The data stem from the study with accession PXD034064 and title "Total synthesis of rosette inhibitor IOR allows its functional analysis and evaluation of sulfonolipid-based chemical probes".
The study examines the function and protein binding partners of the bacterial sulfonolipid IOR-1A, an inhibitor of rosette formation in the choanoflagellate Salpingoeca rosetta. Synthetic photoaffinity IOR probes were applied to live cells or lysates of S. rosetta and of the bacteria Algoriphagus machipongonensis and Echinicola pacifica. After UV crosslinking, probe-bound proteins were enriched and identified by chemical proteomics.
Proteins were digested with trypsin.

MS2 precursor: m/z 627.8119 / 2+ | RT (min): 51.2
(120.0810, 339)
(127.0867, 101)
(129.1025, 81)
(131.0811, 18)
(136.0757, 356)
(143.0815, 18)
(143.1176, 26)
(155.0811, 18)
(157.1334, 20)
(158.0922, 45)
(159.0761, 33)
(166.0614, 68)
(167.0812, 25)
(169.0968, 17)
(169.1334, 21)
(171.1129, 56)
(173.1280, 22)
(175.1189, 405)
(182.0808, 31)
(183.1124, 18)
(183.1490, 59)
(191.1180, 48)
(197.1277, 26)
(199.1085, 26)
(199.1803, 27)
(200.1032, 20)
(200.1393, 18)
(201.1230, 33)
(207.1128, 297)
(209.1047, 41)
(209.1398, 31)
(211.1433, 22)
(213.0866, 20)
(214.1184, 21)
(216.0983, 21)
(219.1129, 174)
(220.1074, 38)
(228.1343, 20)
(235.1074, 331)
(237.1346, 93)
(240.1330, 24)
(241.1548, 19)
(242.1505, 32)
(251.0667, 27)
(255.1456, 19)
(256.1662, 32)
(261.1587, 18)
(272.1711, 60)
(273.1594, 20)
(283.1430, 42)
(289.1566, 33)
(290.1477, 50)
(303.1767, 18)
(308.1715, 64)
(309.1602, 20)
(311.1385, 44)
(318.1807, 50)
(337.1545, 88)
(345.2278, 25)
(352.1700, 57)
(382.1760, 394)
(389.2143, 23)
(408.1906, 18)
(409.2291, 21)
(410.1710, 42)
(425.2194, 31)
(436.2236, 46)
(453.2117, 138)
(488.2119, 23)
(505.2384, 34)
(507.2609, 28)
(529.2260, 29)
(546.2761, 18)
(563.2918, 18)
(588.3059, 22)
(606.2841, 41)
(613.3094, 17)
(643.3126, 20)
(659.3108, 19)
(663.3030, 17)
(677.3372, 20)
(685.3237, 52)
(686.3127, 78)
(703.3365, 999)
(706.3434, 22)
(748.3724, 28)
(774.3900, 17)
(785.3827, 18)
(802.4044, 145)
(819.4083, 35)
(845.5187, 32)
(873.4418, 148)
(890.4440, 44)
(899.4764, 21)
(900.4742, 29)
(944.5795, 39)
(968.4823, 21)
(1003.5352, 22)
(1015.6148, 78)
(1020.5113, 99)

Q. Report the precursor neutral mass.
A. 1253.609 Da. Working: subtract the proton mass 1.00728 from the m/z, then multiply by 2.

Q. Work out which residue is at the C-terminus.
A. That is arginine (R).

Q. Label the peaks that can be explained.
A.
120.08: F immonium
136.08: Y immonium
143.12: internal AV-CO
158.09: y1-NH3
169.13: internal VP-CO
171.11: internal AV
175.12: y1
191.12: internal FA-CO
197.13: internal VP
199.11: internal PT
207.11: a2
216.10: internal SQ
219.11: internal FA
235.11: b2
283.14: internal YF-CO
290.15: y2
311.14: internal YF
318.18: internal FAV
352.17: y6++
382.18: b3
425.22: a4
453.21: b4
488.21: y4-NH3
505.24: y4
529.23: internal PTSQD
606.28: y5
685.32: y6-H2O
686.31: y6-NH3
703.34: y6
785.38: y7-NH3
802.40: y7
819.41: b8-H2O
873.44: y8
1020.51: y9

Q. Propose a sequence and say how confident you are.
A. AYFAVPTSQDR - almost certain, 99%

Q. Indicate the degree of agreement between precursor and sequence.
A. Theory gives m/z 627.8093; the error is then +4.1 ppm.

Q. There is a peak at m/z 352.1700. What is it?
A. What appears at m/z 352.1700 is y6++, namely the last 6 residues (PTSQDR), charge 2+.